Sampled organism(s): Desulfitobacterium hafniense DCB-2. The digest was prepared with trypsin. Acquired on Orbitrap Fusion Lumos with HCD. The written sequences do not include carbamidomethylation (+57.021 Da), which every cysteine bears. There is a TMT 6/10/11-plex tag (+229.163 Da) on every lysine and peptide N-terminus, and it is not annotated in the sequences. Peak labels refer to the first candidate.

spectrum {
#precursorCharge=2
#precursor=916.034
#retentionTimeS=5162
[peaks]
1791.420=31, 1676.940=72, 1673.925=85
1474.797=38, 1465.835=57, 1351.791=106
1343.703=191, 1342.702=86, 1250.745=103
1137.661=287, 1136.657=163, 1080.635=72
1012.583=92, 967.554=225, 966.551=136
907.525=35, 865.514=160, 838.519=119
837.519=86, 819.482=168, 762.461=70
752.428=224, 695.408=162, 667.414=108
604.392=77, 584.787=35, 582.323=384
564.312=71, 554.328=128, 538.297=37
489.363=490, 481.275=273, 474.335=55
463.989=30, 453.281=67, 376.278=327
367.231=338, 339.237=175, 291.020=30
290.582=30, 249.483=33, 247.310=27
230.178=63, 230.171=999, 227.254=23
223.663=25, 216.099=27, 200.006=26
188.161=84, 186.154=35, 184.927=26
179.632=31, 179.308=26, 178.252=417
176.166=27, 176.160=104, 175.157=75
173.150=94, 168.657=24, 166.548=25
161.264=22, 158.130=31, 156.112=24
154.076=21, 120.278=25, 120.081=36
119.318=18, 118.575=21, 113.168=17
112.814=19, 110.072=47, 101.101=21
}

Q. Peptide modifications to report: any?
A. No modification to report.

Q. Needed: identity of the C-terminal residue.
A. Residue: lysine (K).

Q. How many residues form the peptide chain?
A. Its length is 13 residues.

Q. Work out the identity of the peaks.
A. 376.28 y1 +K | 489.36 y2 +I | 604.39 y3 +D | 762.46 y5 +GT | 819.48 y6 +G | 966.55 y7 +F | 1136.66 y9 +GL | 367.23 b1 +H | 481.28 b2 +N | 582.32 b3 +T | 695.41 b4 +I | 752.43 b5 +G | 865.51 b6 +L | 1012.58 b7 +F | 1342.70 b11 | 564.31 b3-18 | 339.24 a1 | 453.28 a2 | 554.33 a3 | 667.41 a4 | 837.52 a6 | 907.53 precursor-17^2+ | 216.10 int(NT) | 110.07 immonium H | 120.08 immonium F | 230.17 whole tag

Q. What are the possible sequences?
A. {"HNTIGLFGGTDIK": "99%"}

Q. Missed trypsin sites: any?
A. None present.

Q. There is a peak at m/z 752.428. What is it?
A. m/z 752.428 is due to b5, that is, the first 5 residues (HNTIG), charge 1+.